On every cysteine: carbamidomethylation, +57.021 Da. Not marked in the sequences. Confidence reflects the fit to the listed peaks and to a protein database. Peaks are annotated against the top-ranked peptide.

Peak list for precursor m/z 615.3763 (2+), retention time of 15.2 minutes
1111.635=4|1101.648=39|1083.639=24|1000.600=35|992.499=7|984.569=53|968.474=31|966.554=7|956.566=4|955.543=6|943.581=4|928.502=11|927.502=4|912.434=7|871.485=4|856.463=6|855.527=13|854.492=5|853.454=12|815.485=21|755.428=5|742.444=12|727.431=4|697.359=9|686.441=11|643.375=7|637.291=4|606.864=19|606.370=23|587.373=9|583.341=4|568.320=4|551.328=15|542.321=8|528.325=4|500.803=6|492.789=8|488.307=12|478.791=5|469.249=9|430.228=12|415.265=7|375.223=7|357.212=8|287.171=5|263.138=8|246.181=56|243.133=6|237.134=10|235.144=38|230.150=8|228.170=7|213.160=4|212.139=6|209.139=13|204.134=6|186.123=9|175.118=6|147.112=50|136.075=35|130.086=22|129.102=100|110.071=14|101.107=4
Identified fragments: 101.11 [a(1)], 129.10 [y(1)-H2O], 130.09 [y(1)-NH3], 147.11 [y(1)], 186.12 [int GK], 212.14 [b(2)-H2O], 213.16 [int VL], 228.17 [y(2)-H2O], 230.15 [b(2)], 243.13 [int LE], 246.18 [y(2)], 287.17 [b(3)], 357.21 [y(3)-H2O], 375.22 [y(3)], 415.27 [b(4)], 488.31 [y(4)], 492.79 [b(9)(2+)], 500.80 [y(9)(2+)], 542.32 [b(10)(2+)], 551.33 [y(10)(2+)], 587.37 [y(5)], 606.37 [precursor-H2O(2+)], 606.86 [precursor-NH3(2+)], 643.38 [b(6)], 686.44 [y(6)], 742.44 [b(7)], 815.49 [y(7)], 855.53 [b(8)], 943.58 [y(8)], 966.55 [b(9)-H2O], 984.57 [b(9)], 1000.60 [y(9)], 1083.64 [b(10)], 1101.65 [y(10)]
Possible sequences:
- KTGKEVVLEVK (prob. 99%)
Monoisotopic mass: 1228.7391 Da
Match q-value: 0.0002
Organism: Homo sapiens
Measured neutral mass: 1228.738 Da

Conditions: Origin (species): Homo sapiens. Enzymatic digestion was performed using trypsin. For these measurements the instrument was Q Exactive and fragmentation was done by HCD.